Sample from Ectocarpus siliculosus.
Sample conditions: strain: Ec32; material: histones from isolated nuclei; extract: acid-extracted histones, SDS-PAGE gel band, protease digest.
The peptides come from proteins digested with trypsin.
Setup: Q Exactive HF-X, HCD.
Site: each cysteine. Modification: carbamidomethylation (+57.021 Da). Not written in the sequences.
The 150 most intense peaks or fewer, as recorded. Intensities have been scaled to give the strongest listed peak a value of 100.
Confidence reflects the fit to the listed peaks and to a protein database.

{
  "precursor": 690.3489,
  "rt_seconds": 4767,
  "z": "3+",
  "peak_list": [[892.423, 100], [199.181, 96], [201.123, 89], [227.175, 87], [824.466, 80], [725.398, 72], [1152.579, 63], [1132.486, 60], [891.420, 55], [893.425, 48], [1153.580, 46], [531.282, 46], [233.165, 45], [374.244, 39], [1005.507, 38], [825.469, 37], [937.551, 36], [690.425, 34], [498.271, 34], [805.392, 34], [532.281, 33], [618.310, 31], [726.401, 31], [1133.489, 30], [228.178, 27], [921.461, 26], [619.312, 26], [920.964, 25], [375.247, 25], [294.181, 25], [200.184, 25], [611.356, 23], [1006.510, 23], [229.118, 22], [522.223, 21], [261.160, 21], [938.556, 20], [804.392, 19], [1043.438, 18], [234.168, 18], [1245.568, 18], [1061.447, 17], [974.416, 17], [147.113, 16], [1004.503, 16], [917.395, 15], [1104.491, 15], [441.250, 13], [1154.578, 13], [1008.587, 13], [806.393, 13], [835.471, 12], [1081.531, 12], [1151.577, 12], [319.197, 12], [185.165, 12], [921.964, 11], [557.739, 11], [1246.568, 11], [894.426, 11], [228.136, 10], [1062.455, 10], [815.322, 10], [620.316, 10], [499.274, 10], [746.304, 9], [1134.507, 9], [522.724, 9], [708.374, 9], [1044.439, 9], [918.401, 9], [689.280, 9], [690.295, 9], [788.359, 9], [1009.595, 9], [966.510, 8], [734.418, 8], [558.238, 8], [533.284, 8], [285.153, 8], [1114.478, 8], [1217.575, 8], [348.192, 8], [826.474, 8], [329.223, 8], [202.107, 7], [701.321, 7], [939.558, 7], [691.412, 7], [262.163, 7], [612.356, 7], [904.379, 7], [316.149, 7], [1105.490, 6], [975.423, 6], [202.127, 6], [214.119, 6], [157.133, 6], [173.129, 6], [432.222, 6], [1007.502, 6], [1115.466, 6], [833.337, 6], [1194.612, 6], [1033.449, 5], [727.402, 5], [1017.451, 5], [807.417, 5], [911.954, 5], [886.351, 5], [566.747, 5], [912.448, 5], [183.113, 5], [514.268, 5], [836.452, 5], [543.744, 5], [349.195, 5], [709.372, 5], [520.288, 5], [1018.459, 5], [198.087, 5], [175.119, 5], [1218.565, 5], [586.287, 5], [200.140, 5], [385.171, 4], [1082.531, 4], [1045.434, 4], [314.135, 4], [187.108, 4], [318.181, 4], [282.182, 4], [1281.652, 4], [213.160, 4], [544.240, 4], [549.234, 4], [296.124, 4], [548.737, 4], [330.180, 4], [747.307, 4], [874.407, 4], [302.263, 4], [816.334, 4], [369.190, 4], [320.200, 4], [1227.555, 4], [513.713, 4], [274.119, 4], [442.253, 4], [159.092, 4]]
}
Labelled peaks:
y1 +K	147.113
y2 +F	294.181
y3 +F	441.250
y4 +G	498.271
y5 +L	611.356
y6 +N	725.398
y7 +V	824.466
y8 +L	937.551
y9 +A	1008.587
y17++	920.964
b2 +DL	229.118
b3 +S	316.149
b6 +NRD	701.321
b7 +S	788.359
b8 +E	917.395
b9 +G	974.416
b10 +S	1061.447
b11 +A	1132.486
b11++	566.747
b12 +L	1245.568
y6-NH3	708.374
y17-H2O++	911.954
b10-H2O	1043.438
b10-H2O++	522.223
b11-H2O	1114.478
b11-NH3	1115.466
b11-H2O++	557.739
b12-H2O	1227.555
a2	201.123
a10	1033.449
a11	1104.491
a12	1217.575
internal LV-CO	185.165
internal NL-CO	200.140
internal LV	213.160
internal VN	214.119
internal NL	228.136
internal NLG	285.153
internal LGF	318.181
internal NLGF	432.222
a2 iso1	202.127
y3 iso1	442.253
y4 iso1	499.274
b10-H2O++ iso1	522.724
b11-H2O++ iso1	558.238
y5 iso1	612.356
y6-NH3 iso1	709.372
y6 iso1	726.401
y6 iso2	727.402
y7 iso1	825.469
y7 iso2	826.474
y17-H2O++ iso1	912.448
b8 iso1	918.401
y17++ iso1	921.461
y17++ iso2	921.964
y8 iso1	938.556
y8 iso2	939.558
b9 iso1	975.423
y9 iso1	1009.595
b10-H2O iso1	1044.439
b10-H2O iso2	1045.434
b10 iso1	1062.455
a11 iso1	1105.490
b11 iso1	1133.489
b12 iso1	1246.568
Proposed sequence: DLSNRDSEGSALVNLGFFK
Estimated confidence: 99%
Chemical formula: C90H141N25O31
Calculated monoisotopic mass: 2068.0225 Da
Bond coverage: 15 of 18
Protein's organism: Ectocarpus siliculosus
Order not shown by the fragments: D1-L2, N4-D6
Probably co-isolated: LIFISWSPDTAK (2+, m/z 689.37): b2 227.175, y3 319.197, b3 374.244, y6 618.310, y7 804.392, y8 891.420, y9 1004.503, y10 1151.577